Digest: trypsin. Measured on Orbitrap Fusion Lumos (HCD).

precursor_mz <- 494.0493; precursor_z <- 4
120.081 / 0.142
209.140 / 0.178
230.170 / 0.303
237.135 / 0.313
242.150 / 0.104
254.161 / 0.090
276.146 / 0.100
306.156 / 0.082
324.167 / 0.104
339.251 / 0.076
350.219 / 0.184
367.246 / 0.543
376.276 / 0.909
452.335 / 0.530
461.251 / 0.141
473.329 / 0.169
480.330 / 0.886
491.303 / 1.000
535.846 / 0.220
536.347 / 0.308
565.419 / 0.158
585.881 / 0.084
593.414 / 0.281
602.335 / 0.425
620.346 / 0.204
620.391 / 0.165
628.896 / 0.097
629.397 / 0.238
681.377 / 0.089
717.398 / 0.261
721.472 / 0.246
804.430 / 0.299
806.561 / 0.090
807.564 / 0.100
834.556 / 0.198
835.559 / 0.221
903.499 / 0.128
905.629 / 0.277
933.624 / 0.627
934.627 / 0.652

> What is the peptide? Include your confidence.
  RPLILQLVHVSPEDK[TMT6plex] 99%

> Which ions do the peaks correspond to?
cleaved tag = 230.17 | b2-17 = 237.14 | internal LQ = 242.15 | b2 = 254.16 | internal HVS-18 = 306.16 | internal HVS = 324.17 | a3 = 339.25 | b3-17 = 350.22 | b3 = 367.25 | y1 = 376.28 | a4 = 452.34 | b4 = 480.33 | y2 = 491.30 | b9^2+ = 535.85 | a5 = 565.42 | b5 = 593.41 | y3-18 = 602.34 | y3 = 620.35 | b11^2+ = 628.90 | y4 = 717.40 | b6 = 721.47 | y5 = 804.43 | a7 = 806.56 | b7 = 834.56 | y6 = 903.50 | a8 = 905.63 | b8 = 933.62 | b8 isotope = 934.63

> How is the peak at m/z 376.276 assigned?
Identity of m/z 376.276: y1 - the last residue (K), charge 1+.

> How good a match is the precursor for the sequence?
The mass error is +0.4 ppm, as the calculated m/z is 494.0491.

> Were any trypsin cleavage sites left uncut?
No, none.